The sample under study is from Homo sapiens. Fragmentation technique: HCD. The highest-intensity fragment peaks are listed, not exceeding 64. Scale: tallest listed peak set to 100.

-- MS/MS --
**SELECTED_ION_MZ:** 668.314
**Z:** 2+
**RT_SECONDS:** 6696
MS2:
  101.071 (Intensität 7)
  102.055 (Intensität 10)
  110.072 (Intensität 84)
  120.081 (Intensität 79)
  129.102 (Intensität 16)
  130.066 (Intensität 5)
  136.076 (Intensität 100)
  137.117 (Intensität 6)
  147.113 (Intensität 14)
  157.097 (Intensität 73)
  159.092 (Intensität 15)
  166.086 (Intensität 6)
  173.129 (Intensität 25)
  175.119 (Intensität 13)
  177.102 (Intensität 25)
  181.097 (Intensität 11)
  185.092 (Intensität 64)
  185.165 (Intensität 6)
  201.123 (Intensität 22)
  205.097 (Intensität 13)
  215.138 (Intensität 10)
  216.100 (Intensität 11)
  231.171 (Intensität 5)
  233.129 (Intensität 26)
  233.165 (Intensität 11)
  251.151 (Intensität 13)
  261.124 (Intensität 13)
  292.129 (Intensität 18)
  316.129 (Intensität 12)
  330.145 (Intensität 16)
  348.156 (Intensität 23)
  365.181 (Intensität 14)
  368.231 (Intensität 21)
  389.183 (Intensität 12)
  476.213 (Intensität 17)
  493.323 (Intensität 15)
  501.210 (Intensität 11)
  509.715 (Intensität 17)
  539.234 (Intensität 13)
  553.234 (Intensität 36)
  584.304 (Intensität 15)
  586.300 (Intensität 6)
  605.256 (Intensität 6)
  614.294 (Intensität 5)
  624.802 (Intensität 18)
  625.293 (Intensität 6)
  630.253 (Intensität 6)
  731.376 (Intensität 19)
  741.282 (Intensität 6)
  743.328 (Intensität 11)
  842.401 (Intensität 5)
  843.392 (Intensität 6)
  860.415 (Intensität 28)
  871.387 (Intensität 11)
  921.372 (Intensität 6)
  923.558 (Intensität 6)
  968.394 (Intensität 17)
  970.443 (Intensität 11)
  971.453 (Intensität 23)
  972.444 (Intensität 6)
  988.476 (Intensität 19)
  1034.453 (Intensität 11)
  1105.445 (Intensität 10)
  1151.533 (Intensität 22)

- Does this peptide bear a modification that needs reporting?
  None.

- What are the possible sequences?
  SPYQEFTDHLV 0.99

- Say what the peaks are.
  y2 (231.171), y3 (368.231), y5 (584.304), y6 (731.376), y7 (860.415), y8 (988.476), y9 (1151.533), y10²⁺ (624.802), b2 (185.092), b3 (348.156), b4 (476.213), b5 (605.256), b8 (968.394), b9 (1105.445), b9²⁺ (553.234), y7-H2O (842.401), y8-NH3 (971.453), b3-H2O (330.145), a2 (157.097), internal-PY-CO (233.129), internal-HL (251.151), internal-PY (261.124), internal-YQ (292.129), internal-PYQ (389.183), internal-FTDH (501.210), imm Q (101.071), imm E (102.055), imm H (110.072), imm F (120.081), imm Y (136.076)

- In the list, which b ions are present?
  b2, b3, b4, b5, b8 and b9.

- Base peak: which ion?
  The identity of the m/z 136.076 peak is imm Y: the immonium ion of tyrosine.

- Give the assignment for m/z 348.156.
  Ion b3 is the peak at m/z 348.156: the first 3 residues (SPY), charge 1+.